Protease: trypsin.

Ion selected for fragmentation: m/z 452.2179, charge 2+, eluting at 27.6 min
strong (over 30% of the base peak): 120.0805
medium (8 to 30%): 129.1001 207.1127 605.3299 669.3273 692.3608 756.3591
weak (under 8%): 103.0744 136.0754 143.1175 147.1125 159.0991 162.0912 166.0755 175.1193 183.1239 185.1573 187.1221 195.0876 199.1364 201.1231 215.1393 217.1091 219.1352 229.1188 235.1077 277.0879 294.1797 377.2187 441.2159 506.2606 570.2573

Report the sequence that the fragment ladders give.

The precursor ion (m/z 452.2179, charge 2+) has a neutral mass of 902.421 Da.

The y ions, taken from the C-terminus, build up from water plus a proton (19.018):
y1 147.1125: +128.0947 = K
y2 294.1797: +147.0672 = F
y3 441.2159: +147.0362 = M(+15.99)
y4 570.2573: +129.0414 = a gap consistent with E
y5 669.3273: +99.0700 = V
y6 756.3591: +87.0318 = S
Going from the last y ion to the whole peptide (MH+): 147.07 = F

Reading, N- to C-terminus: FSV(129.0414 Da)M(ox)FK (unresolved stretches are given as masses).

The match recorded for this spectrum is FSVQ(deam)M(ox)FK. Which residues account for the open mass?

Gap 129.0414 -> Q(deam) (129.043)
Its calculated mass is 902.421 Da, and the precursor gives 902.421.

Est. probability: 0.99
Peaks accounted for: [(120.0805, "immonium F"), (147.1125, "y1"), (201.1231, "internal VQ(deam)-28"), (207.1127, "a2"), (229.1188, "internal VQ(deam)"), (235.1077, "b2"), (294.1797, "y2"), (377.2187, "y3-64"), (441.2159, "y3"), (506.2606, "y4-64"), (570.2573, "y4"), (605.3299, "y5-64"), (669.3273, "y5"), (692.3608, "y6-64"), (756.3591, "y6")]